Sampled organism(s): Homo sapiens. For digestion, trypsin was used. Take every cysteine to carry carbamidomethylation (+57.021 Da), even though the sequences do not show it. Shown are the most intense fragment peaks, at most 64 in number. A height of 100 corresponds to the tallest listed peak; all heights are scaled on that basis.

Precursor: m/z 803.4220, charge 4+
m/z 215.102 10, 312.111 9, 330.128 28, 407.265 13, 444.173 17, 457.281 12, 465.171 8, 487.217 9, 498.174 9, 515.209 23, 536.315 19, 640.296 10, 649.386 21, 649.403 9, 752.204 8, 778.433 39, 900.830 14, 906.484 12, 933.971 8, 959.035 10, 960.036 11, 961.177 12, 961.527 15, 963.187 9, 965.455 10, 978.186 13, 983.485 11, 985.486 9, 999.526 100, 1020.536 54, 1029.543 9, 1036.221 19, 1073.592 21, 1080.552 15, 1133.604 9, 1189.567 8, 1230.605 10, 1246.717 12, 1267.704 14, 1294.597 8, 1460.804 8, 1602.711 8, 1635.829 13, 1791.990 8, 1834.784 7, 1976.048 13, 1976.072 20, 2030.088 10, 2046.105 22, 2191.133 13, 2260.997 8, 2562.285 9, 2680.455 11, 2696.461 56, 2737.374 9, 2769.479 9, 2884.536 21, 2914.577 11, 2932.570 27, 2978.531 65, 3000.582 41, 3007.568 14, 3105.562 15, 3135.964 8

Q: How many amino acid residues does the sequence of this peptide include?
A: 27 residues long.

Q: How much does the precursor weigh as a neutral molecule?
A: 3209.659 Da, which is the difference m/z − 1.00728 multiplied by 4.

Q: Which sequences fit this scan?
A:
  DVDNAYM(+15.99)IKVELQSKVDLLNQEIEFLK (almost certain, 99%)

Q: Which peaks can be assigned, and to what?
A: y3 +FLK 407.27, y4 +E 536.32, y5 +I 649.39, y6 +E 778.43, y7 +Q 906.48, y8 +N 1020.54, y9 +L 1133.60, y10 +L 1246.72, y12 +VD 1460.80, y16++ 959.04, y17 +E 2046.11, y22 2696.46, y24+++ +NA 961.18, y25+++ +D 999.53, b2 +DV 215.10, b3 +D 330.13, b4 +N 444.17, b5 +A 515.21, b11 1294.60, b19 2191.13, b22 +NQE 2562.29, y25-CH4SO 2932.57, y25-H2O 2978.53, b5-NH3 498.17, b11-CH4SO 1230.61, a5 487.22

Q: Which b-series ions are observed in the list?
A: b2, b3, b4, b5, b11, b19 and b22.

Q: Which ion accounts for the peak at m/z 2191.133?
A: At m/z 2191.133 the ion is b19, which denotes the first 19 residues (DVDNAYMIKVELQSKVDLL), charge 1+.

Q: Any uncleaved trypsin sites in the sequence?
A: Uncut after K9 and K15; total 2.